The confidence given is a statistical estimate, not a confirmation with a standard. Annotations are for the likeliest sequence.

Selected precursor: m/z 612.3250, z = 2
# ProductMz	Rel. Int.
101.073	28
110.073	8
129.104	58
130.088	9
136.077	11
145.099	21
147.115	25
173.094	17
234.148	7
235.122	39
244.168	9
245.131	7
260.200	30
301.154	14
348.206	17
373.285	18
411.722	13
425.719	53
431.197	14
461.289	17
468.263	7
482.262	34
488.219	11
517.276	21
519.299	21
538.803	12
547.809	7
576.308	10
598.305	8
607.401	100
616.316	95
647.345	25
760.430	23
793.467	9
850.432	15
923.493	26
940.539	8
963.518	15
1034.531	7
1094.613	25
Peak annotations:
| m/z | ion |
|---|---|
| 101.07 | immonium Q |
| 129.10 | y1-H2O |
| 130.09 | y1-NH3 |
| 136.08 | immonium Y |
| 145.10 | a2 |
| 147.12 | y1 |
| 173.09 | b2 |
| 234.15 | y2 |
| 301.15 | b3 |
| 517.28 | y9-H2O++ |
| 576.31 | y5 |
| 647.35 | y6 |
| 760.43 | y7 |
| 923.49 | y8 |
| 1034.53 | y9-NH3 |
Putative IDs:
#1 TAQYLADNLSK [near certain]
Precursor error: +13.1 ppm
Bonds covered: 7 of 10
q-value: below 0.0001
From protein: Zinc ABC transporter substrate-binding protein (KII88_05025, A0AB35FZF7)
Location: 137-147
Likely co-fragmented peptide: KGPFADPHLLK [z=2] - y2 260.20, y3 373.29, y5 607.40, b6 616.32, y7 793.47, b8 850.43, y8 940.54, b9 963.52, y10 1094.61

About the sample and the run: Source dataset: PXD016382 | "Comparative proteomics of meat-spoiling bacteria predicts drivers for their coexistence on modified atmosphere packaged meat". Digest: trypsin. Fragmentation: HCD; instrument: Q Exactive HF-X.